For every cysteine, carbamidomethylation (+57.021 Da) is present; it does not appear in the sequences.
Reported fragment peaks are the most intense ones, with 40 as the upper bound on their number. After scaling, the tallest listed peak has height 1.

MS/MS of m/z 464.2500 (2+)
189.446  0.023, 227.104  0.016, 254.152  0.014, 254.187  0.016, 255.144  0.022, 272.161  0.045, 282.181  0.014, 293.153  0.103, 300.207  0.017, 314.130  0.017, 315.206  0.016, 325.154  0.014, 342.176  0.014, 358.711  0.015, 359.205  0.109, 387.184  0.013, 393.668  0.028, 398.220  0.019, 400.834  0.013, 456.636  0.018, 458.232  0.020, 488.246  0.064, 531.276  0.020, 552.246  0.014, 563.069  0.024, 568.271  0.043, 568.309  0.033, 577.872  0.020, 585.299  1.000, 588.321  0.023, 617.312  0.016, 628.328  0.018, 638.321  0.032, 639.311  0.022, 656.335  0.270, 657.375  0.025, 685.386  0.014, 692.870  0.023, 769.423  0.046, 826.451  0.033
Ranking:
1) TGLAPESPR	very strong
Theoretical neutral mass: 926.4821 Da
Mass error: +3.6 ppm
Matched intensity: 68%
Bonds covered: 6 of 8
Neutral mass: 926.485 Da
Ion assignments: y3 +SPR 359.205, y4 +E 488.246, y5 +P 585.299, y5++ 293.153, y7 +LA 769.423, y8 +G 826.451, b3 +TGL 272.161, y2-NH3 255.144, y3-NH3 342.176, y5-NH3 568.271, y6-NH3 639.311, b3-H2O 254.152, b7-H2O 638.321, internal PE 227.104, internal LAP 282.181

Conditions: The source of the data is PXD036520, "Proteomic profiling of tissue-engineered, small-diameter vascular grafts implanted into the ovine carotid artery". Species of origin: Ovis aries. Enzyme used for proteolysis: trypsin. Spectra from timsTOF Pro.